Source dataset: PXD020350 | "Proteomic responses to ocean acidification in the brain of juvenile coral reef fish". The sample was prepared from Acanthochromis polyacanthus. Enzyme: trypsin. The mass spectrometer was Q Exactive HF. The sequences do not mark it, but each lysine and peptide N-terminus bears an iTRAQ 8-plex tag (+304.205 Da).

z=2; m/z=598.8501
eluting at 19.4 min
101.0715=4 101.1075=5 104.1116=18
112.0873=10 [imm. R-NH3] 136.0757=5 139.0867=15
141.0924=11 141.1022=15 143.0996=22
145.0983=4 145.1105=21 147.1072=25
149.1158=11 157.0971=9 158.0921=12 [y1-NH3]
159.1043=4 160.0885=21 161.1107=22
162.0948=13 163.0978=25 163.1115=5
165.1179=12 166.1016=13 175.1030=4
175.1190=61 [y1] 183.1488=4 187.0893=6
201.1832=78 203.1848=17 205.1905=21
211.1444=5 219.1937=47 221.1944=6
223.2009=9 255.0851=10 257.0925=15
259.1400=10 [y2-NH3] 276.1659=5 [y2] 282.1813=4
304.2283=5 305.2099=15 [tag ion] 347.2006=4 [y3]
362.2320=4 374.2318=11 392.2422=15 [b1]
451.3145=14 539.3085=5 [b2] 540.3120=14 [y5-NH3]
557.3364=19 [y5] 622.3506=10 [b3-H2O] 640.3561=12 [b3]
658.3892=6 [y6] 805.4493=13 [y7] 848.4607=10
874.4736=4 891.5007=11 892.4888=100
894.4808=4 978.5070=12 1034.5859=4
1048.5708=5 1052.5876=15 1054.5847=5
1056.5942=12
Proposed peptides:
- SFTPLATR	near certain
Elemental formula: C47[13C]7H89N14[15N]O15; Monoisotopic mass: 1195.6868 Da; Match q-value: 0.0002; Protein match: Cytoplasmic linker associated protein 2 (A0A3Q1FL67); Position in protein: 765-772; Organism: Acanthochromis polyacanthus; Observed mass: 1195.686 Da; Stretches of unproven order: P4-L5